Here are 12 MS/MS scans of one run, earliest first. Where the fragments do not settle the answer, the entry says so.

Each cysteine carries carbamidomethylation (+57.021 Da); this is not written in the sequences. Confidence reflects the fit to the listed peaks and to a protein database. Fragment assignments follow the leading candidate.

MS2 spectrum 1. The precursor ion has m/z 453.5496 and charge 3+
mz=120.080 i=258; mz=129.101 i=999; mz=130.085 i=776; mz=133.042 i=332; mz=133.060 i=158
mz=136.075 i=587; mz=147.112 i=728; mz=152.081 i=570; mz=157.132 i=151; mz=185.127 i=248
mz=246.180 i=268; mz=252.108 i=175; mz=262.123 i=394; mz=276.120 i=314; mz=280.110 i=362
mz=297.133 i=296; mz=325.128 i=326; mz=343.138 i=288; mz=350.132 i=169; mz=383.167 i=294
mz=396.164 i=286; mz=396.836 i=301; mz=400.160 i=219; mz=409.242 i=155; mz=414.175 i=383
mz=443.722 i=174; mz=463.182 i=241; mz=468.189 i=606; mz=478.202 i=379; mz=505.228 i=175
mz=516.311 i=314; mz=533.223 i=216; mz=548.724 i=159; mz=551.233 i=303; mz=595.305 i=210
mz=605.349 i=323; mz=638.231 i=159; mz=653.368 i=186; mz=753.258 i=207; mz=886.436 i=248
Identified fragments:
147.112	y1 +K
246.180	y2 +V
516.311	y5 +GVN
653.368	y6 +H
280.110	b4(2+)
129.101	y1-18
130.085	y1-17
548.724	b9-17(2+)
133.042	a1
120.080	Imm-F
Suggested sequence: CFNHFHGVNVK
Confidence in the match: 0.99
Modifications: only the fixed ones
Formula: C61H87N19O15S
Calculated mass: 1357.6350 Da
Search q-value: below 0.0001
Precursor neutral mass: 1357.627 Da

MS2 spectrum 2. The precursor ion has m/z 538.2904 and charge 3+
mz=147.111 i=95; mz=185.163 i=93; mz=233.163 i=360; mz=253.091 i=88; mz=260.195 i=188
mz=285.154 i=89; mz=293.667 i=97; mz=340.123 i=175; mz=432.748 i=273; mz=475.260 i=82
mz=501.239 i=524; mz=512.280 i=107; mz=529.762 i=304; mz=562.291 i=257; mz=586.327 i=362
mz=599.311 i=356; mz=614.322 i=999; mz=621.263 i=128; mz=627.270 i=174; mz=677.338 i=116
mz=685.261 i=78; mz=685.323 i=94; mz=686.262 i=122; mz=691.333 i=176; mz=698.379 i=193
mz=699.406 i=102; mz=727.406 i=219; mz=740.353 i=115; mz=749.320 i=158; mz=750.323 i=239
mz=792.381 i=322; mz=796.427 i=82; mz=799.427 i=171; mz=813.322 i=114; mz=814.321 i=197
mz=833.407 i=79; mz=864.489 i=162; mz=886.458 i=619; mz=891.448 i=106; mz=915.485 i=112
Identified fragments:
147.111	y1 +K
260.195	y2 +L
512.280	y4 +HD
599.311	y5 +S
698.379	y6 +V
799.427	y7 +T
886.458	y8 +S
501.239	b4
614.322	b5 +L
727.406	b6 +I
915.485	b8 +ST
677.338	b12(2+)
796.427	b7-18
586.327	a5
699.406	a6
253.091	int. HD
340.123	int. SHD
Suggested sequence: SREQLISTVSHDLK
Confidence in the match: 0.99
Modifications: none
Formula: C68H117N21O24
Calculated mass: 1611.8580 Da
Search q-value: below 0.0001
Precursor neutral mass: 1611.849 Da

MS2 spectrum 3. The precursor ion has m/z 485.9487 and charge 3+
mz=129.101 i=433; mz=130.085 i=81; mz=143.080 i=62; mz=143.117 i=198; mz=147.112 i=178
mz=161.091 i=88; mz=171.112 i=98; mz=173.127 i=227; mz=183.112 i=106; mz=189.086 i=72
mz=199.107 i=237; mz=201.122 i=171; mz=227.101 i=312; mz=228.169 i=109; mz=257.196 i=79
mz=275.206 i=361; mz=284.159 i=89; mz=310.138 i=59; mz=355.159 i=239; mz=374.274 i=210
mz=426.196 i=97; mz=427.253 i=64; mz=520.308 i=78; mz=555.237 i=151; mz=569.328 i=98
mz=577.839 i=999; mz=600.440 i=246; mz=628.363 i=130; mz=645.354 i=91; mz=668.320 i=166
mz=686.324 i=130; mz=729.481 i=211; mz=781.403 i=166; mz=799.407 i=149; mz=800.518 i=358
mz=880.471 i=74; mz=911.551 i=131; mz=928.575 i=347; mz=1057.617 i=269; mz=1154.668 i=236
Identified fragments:
147.112	y1 +K
275.206	y2 +K
374.274	y3 +V
600.440	y5 +IL
729.481	y6 +E
800.518	y7 +A
928.575	y8 +Q
1057.617	y9 +E
1154.668	y10 +P
577.839	y10(2+)
628.363	y11(2+) +T
201.122	b2 +IS
129.101	y1-18
130.085	y1-17
257.196	y2-18
911.551	y8-17
520.308	y9-18(2+)
569.328	y10-17(2+)
183.112	b2-18
284.159	b3-18
173.127	a2
161.091	int. ST-28
171.112	int. TP-28
189.086	int. ST
199.107	int. TP
227.101	int. PE
228.169	int. VK
355.159	int. PEQ
426.196	int. PEQA
427.253	int. AEIL
555.237	int. PEQAE
668.320	int. PEQAEI
Suggested sequence: ISTPEQAEILVKK
Confidence in the match: 0.99
Modifications: none
Formula: C65H114N16O21
Calculated mass: 1454.8344 Da
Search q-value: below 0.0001
Precursor neutral mass: 1454.824 Da

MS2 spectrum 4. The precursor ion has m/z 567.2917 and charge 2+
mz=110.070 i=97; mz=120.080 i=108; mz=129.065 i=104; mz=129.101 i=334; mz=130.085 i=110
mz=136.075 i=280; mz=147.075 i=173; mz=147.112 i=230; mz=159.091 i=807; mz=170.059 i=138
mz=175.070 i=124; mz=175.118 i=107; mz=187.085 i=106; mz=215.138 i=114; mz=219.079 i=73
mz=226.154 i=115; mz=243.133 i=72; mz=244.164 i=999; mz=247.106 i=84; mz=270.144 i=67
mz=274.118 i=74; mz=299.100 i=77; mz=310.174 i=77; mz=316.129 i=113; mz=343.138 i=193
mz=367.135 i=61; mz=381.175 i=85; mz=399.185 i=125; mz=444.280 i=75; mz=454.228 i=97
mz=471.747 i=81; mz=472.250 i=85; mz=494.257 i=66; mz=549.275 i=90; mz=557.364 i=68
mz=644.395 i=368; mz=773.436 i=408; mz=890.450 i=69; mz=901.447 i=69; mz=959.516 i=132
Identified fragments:
147.112	y1 +K
244.164	y2 +P
444.280	y4 +SI
557.364	y5 +L
644.395	y6 +S
773.436	y7 +E
959.516	y8 +W
175.070	b2 +SS
129.101	y1-18
130.085	y1-17
226.154	y2-18
471.747	y8-17(2+)
343.138	b3-18
147.075	a2
274.118	int. SW
316.129	int. WE
159.091	Imm-W
472.250	y8-17(2+) isotope
Suggested sequence: SSWESLSIPK
Confidence in the match: 0.99
Modifications: none
Formula: C51H80N12O17
Calculated mass: 1132.5764 Da
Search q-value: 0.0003
Precursor neutral mass: 1132.569 Da

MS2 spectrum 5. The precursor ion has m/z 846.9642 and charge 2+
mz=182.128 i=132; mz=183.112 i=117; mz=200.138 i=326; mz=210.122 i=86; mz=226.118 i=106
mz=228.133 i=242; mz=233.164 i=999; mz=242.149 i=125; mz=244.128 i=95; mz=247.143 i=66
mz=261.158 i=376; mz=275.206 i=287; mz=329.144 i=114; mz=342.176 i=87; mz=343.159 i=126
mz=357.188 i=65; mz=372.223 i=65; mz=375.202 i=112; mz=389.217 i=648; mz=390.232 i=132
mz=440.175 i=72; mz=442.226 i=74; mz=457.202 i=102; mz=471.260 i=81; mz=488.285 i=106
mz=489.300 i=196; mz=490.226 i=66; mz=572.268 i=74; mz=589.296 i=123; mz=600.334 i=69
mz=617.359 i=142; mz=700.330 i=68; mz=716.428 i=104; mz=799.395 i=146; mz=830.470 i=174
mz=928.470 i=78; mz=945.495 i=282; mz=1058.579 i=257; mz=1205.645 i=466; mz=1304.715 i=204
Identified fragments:
275.206	y2 +KK
390.232	y3 +D
489.300	y4 +V
617.359	y5 +Q
716.428	y6 +V
830.470	y7 +N
945.495	y8 +D
1058.579	y9 +I
1205.645	y10 +F
1304.715	y11 +V
261.158	b2 +FI
389.217	b3 +Q
488.285	b4 +V
372.223	y3-18
600.334	y5-17
928.470	y8-17
471.260	b4-17
233.164	a2
200.138	int. QV-28
228.133	int. QV
242.149	int. IQ
244.128	int. DK
247.143	int. VF
329.144	int. DNV
342.176	int. NVQ
343.159	int. IDN
375.202	int. QVF
442.226	int. IDNV
457.202	int. DNVQ
490.226	int. FIDN
Suggested sequence: FIQVFIDNVQVDKK
Confidence in the match: 0.99
Modifications: none
Formula: C79H125N19O22
Calculated mass: 1691.9247 Da
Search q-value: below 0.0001
Precursor neutral mass: 1691.914 Da

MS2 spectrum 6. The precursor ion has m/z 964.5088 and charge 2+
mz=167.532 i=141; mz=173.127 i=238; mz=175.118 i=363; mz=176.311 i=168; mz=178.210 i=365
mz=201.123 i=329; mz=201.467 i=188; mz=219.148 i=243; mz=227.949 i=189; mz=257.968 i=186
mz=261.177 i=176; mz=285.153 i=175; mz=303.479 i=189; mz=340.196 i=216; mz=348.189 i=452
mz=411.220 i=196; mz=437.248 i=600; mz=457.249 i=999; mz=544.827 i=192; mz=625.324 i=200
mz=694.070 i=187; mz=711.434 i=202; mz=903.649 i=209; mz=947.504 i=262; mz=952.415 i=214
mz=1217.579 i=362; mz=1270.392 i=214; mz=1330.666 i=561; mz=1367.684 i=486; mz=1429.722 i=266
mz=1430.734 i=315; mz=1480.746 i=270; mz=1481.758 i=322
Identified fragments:
175.118	y1 +R
457.249	y4 +GPQ
1217.579	y11
1330.666	y12 +I
1429.722	y13 +V
711.434	b7
1430.734	y13 isotope
Suggested sequence: EKGAIVIEQAFLGDGPQR
Confidence in the match: 0.90
Modifications: none
Formula: C85H138N24O27
Calculated mass: 1927.0163 Da
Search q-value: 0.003
Precursor neutral mass: 1927.003 Da

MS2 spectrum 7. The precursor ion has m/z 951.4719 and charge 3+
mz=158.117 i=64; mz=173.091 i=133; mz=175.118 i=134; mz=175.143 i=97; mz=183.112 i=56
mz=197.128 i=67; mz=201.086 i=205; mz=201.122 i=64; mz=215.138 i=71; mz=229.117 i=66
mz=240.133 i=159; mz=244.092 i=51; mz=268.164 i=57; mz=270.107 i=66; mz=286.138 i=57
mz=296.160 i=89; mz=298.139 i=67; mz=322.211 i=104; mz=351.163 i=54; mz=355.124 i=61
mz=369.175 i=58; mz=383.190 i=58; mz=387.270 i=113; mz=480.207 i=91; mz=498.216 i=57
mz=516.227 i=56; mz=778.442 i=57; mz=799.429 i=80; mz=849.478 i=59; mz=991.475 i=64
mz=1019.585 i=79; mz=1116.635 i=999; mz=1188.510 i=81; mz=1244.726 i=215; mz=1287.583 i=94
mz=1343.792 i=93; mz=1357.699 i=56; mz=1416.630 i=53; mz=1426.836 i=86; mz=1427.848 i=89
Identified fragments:
175.118	y1 +R
387.270	y3 +IV
778.442	y6 +YLD
849.478	y7 +A
1019.585	y9 +GI
1116.635	y10 +P
1244.726	y11 +K
1343.792	y12 +V
201.086	b2 +EA
516.227	b5 +LSD
1426.836	y13-64
296.160	b3-18
383.190	b4-18
498.216	b5-18
173.091	a2
183.112	int. LS-18
201.122	int. LS
229.117	int. VE
244.092	int. GAD
268.164	int. PGI
1427.848	y13-64 isotope
Suggested sequence: EALSDVEEGADM[Oxidation]VM[Oxidation]VKPGIAYLDIVR
Confidence in the match: 0.90
Modifications: oxidation on M12 and oxidation on M14
Formula: C123H202N30O43S2
Calculated mass: 2851.3983 Da
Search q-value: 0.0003
Precursor neutral mass: 2851.394 Da

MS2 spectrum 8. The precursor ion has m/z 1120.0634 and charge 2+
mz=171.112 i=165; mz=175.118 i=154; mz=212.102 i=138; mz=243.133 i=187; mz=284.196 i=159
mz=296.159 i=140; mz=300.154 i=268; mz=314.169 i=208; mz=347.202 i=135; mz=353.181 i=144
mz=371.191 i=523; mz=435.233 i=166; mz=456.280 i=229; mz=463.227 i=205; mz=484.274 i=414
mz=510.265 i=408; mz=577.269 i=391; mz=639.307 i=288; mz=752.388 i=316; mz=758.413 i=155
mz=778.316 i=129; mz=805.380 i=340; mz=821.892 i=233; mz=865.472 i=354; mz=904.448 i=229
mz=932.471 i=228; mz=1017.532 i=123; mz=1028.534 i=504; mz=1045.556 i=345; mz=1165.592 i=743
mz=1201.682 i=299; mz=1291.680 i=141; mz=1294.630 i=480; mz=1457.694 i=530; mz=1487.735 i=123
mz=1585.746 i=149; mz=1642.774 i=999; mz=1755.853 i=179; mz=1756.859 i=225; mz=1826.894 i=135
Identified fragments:
175.118	y1 +R
347.202	y3 +AT
510.265	y4 +Y
639.307	y5 +E
752.388	y6 +L
865.472	y7 +L
1028.534	y8 +Y
1165.592	y9 +H
1294.630	y10 +E
1457.694	y11 +Y
1585.746	y12 +Q
1642.774	y13 +G
821.892	y13(2+)
1755.853	y14 +I
1826.894	y15 +A
171.112	b2 +LG
284.196	b3 +I
484.274	b5 +EA
1487.735	b13
456.280	a5
243.133	int. IE
296.159	int. IEA-18
300.154	int. GIE
314.169	int. IEA
371.191	int. GIEA
1756.859	y14 isotope
Suggested sequence: LGIEAIGQYEHYLLEYATR
Confidence in the match: 0.99
Modifications: none
Formula: C103H155N25O31
Calculated mass: 2238.1321 Da
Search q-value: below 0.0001
Precursor neutral mass: 2238.112 Da

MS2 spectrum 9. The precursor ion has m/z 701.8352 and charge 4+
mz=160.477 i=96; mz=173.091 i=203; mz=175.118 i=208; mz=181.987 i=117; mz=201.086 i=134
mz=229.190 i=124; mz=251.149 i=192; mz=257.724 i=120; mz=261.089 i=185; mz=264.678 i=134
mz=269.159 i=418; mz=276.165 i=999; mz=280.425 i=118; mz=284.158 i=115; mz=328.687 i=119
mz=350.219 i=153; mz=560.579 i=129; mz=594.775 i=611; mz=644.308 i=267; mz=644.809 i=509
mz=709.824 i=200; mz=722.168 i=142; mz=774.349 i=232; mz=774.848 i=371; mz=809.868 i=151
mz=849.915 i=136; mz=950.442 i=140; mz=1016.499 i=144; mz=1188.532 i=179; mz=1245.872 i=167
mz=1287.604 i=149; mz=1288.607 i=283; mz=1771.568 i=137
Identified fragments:
269.159	y2 +HL
1016.499	y9
1188.532	b11
594.775	b11(2+)
1287.604	b12 +V
644.308	b12(2+)
709.824	b13(2+) +M
774.349	b14(2+) +E
809.868	b15(2+) +A
251.149	y2-18
350.219	int. VIH
774.848	b14(2+) isotope
Suggested sequence: SIHPHPTMSEAVMEAVADAYGEVIHL
Confidence in the match: 0.90
Modifications: none
Formula: C123H190N32O39S2
Calculated mass: 2803.3309 Da
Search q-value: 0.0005
Precursor neutral mass: 2803.312 Da

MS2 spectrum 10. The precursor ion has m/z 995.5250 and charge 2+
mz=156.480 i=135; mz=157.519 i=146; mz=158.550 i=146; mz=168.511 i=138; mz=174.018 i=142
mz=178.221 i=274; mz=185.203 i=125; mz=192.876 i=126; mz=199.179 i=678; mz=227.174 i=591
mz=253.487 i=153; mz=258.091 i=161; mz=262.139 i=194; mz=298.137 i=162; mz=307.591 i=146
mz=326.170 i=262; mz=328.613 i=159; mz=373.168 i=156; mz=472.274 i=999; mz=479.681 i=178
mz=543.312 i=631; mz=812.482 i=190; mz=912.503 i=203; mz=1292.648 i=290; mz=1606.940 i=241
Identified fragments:
262.139	y2 +DK
472.274	y4 +PL
543.312	y5 +A
812.482	y8 +GLV
1292.648	y12
227.174	b2 +LI
199.179	a2
326.170	int. PLD
373.168	int. VTDG
Suggested sequence: LIVTDGVFSMDGLVAPLDK
Confidence in the match: 0.90
Modifications: none
Formula: C90H148N20O28S
Calculated mass: 1989.0493 Da
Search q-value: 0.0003
Precursor neutral mass: 1989.035 Da

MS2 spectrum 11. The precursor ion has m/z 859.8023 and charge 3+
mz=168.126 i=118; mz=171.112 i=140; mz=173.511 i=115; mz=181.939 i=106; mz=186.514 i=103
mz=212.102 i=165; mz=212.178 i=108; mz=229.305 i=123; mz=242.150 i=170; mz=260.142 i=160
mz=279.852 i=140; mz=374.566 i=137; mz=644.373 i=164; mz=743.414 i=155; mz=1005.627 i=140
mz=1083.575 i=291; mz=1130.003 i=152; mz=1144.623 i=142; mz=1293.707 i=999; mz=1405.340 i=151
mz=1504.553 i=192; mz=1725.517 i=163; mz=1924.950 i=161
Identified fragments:
644.373	y5
1083.575	y9
1293.707	y11 +PI
171.112	b2 +GL
242.150	b3 +A
212.102	int. PN
260.142	int. MK
Suggested sequence: GLADLASGVQLMKPIPNLDELLNR
Confidence in the match: 0.60
Precursor neutral mass: 2576.385 Da

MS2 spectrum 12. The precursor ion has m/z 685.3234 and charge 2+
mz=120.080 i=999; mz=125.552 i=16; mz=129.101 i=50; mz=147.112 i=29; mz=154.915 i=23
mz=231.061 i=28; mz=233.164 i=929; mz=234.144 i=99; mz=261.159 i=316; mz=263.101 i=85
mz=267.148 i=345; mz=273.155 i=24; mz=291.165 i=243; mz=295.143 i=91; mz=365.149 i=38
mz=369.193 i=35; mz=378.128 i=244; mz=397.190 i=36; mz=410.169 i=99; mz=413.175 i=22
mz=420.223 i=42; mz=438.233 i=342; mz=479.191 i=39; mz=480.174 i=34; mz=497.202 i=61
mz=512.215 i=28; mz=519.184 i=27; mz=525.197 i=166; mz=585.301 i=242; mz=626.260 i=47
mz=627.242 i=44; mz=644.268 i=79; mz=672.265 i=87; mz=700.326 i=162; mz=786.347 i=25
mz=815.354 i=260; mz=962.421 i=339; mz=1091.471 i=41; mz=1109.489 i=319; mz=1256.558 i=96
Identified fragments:
147.112	y1 +K
234.144	y2 +S
291.165	y3 +G
438.233	y4 +F
585.301	y5 +F
700.326	y6 +D
815.354	y7 +D
962.421	y8 +F
1109.489	y9 +F
1256.558	y10 +F
261.159	b2 +IF
129.101	y1-18
273.155	y3-18
420.223	y4-18
1091.471	y9-18
233.164	a2
231.061	int. DD
263.101	int. FD
267.148	int. FF-28
295.143	int. FF
378.128	int. FDD
410.169	int. FFD
525.197	int. FFDD
120.080	Imm-F
Suggested sequence: IFFFDDFFGSK
Confidence in the match: 0.99
Modifications: none
Formula: C70H88N12O17
Calculated mass: 1368.6390 Da
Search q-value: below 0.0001
Precursor neutral mass: 1368.632 Da

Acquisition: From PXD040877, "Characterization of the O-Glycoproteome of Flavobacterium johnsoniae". Sample from Flavobacterium johnsoniae UW101. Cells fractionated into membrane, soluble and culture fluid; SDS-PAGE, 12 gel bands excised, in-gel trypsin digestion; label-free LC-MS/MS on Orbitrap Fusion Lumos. Recorded for this sample: strain: UW101; material: soluble fraction; extract: SDS-PAGE gel bands, trypsin digest. The digest was prepared with trypsin. Instrument: Orbitrap Fusion Lumos.